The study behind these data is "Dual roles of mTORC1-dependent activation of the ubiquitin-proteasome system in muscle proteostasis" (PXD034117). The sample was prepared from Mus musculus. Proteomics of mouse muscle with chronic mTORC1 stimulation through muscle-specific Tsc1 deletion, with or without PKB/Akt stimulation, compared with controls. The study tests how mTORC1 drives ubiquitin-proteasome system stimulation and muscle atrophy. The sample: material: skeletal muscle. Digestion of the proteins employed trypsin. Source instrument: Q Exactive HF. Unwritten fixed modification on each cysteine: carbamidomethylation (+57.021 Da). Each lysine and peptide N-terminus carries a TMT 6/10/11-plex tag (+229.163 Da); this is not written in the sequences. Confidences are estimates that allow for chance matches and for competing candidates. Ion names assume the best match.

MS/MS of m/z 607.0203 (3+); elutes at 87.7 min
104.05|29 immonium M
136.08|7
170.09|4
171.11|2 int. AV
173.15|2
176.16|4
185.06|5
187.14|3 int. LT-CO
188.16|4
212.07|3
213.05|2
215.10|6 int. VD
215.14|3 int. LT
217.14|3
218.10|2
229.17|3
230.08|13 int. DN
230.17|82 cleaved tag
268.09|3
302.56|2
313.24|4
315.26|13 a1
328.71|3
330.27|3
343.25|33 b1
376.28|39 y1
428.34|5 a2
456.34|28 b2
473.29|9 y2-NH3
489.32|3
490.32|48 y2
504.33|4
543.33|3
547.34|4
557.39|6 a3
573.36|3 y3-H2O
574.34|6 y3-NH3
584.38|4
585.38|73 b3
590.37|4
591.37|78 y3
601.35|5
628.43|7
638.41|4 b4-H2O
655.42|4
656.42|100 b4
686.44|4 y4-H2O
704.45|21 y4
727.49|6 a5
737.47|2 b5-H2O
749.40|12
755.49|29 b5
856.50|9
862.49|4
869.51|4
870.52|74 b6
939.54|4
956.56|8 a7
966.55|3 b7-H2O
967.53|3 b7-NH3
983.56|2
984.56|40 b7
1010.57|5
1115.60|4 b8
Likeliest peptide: LIEAVDNMLTNK
P(correct): 0.99
Mods: only the fixed ones
Share of listed intensity explained: 85%
Cleavages seen: 11 of 11
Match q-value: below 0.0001
Taxon: Mus musculus
Order taken from the database: none